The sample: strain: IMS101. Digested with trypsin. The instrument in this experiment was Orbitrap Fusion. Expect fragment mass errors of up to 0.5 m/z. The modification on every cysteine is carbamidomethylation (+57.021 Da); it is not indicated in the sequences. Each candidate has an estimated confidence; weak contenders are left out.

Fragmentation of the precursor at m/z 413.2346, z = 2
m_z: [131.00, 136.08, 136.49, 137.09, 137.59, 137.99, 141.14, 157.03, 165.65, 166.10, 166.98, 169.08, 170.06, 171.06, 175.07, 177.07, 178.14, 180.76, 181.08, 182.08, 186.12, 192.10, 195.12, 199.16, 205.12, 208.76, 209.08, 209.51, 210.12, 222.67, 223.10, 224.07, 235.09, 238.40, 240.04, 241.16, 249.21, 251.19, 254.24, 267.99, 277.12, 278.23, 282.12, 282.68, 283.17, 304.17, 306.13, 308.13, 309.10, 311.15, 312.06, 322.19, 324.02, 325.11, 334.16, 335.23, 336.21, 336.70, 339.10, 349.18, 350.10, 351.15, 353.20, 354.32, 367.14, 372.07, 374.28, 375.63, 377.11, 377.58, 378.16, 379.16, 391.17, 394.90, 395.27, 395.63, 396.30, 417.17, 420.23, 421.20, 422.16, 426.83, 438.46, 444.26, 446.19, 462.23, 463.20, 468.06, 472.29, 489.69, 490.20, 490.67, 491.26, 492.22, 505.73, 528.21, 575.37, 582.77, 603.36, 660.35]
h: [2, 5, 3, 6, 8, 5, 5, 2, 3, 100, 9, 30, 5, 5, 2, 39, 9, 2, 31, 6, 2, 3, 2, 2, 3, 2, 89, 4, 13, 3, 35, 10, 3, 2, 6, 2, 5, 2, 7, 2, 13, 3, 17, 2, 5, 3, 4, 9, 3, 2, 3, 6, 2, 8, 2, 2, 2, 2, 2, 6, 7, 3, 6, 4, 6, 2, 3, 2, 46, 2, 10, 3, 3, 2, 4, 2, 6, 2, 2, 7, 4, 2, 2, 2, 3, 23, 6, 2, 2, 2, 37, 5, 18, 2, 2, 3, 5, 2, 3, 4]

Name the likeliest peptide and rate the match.
HAPAILGF - 95%

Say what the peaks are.
mz,ion
166.10,y(1)
181.08,a(2)
209.08,b(2)
223.10,y(2)
306.13,b(3)
377.11,b(4)
462.23,a(5)
472.29,b(5)-H2O
490.20,b(5)
603.36,b(6)
660.35,b(7)

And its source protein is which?
Glutamine synthetase (Tery_3834, Q10XZ7), residues 307 to 314 (not unique: other genes encoding it, 1).

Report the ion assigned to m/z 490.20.
m/z: 490.20 | Ion: b(5) | Description: the first 5 residues (HAPAI), charge 1+

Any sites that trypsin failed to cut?
No, none.